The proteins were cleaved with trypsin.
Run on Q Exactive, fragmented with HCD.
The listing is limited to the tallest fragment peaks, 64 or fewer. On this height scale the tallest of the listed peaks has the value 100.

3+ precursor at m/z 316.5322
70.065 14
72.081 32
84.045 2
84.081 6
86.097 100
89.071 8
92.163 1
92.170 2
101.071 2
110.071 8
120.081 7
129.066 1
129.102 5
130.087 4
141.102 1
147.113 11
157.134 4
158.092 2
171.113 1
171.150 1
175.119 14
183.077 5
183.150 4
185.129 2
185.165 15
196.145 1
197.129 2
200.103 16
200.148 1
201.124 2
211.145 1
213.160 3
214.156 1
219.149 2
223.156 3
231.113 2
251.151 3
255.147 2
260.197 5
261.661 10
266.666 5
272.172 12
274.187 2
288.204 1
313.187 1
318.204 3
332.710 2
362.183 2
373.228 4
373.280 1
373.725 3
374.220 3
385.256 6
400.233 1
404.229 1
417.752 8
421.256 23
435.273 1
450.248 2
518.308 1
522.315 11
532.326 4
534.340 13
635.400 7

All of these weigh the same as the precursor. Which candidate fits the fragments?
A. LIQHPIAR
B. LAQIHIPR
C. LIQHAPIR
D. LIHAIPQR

B, which is LAQIHIPR. Matching b and y ions: 2 for A, 10 for B, 4 for C and 4 for D.

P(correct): 0.99
Interpreted peaks: immonium L/I = 86.10, int(AQ) = 200.10, immonium P = 70.07, y1 = 175.12, y2 = 272.17, y4 = 522.32, y4²⁺ = 261.66, y7²⁺ = 417.75, immonium H = 110.07, y5 = 635.40, y3 = 385.26, int(IP-CO) = 183.15, a2 = 157.13, int(IH) = 251.15, y5²⁺ = 318.20, int(IH-CO) = 223.16, immonium Q = 101.07, int(AQIH) = 450.25, immonium Q-NH3 = 84.05, y1-NH3 = 158.09, b2 = 185.13, y2-NH3 = 255.15, int(IP) = 211.15, b3 = 313.19